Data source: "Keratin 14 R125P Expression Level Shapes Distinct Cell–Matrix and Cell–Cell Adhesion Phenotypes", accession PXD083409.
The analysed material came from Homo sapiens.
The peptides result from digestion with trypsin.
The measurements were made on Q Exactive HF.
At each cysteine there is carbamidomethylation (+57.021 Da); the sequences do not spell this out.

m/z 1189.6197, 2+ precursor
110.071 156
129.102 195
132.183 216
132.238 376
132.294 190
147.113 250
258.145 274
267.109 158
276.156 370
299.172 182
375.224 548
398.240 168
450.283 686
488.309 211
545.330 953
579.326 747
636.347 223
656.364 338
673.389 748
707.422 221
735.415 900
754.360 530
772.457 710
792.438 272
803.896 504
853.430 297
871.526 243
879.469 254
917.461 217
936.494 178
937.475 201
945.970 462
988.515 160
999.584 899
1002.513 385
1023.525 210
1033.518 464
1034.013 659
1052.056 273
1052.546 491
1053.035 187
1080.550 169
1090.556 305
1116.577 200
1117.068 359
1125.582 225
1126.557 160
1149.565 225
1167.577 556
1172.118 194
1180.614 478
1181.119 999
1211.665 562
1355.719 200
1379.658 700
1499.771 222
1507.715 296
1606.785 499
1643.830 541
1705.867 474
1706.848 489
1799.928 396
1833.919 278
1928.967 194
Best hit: KALHEGVGSGSGSPDGAVVQGLVEK, probability 0.99
Modified residues: none
Error: +0.5 ppm
Explained intensity: 90%
Bonds covered: 21 of 24
Species: Homo sapiens
Neutral mass: 2377.225 Da
Stretches of unproven order: A2-L3, P14-D15, G16-A17
Fragment ions:
mz,ion
110.071,H immonium
129.102,y1-H2O
147.113,y1
258.145,y2-H2O
267.109,internal HE
276.156,y2
299.172,internal QGL
375.224,y3
398.240,internal AVVQ
450.283,b4
488.309,y4
545.330,y5
579.326,b5
636.347,b6
656.364,y6-NH3
673.389,y6
707.422,a7
735.415,b7
754.360,b17^2
772.457,y7
792.438,b8
803.896,b18^2
853.430,b19^2
871.526,y8
879.469,b9
917.461,b20^2
936.494,b10
945.970,b21^2
999.584,y10
1002.513,b22^2
1023.525,b11
1033.518,y22^2
1034.013,y22^2 13C
1052.056,b23^2
1052.546,a12
1080.550,b12
1116.577,b24^2
1117.068,y24-NH3^2
1125.582,y24^2
1149.565,b13-H2O
1167.577,b13
1180.614,p-H2O^2
1181.119,p-H2O^2 13C
1211.665,y12
1355.719,y14
1379.658,b15
1499.771,y16
1507.715,b17
1606.785,b18
1643.830,y18
1705.867,b19
1799.928,y20
1833.919,b20
1928.967,y21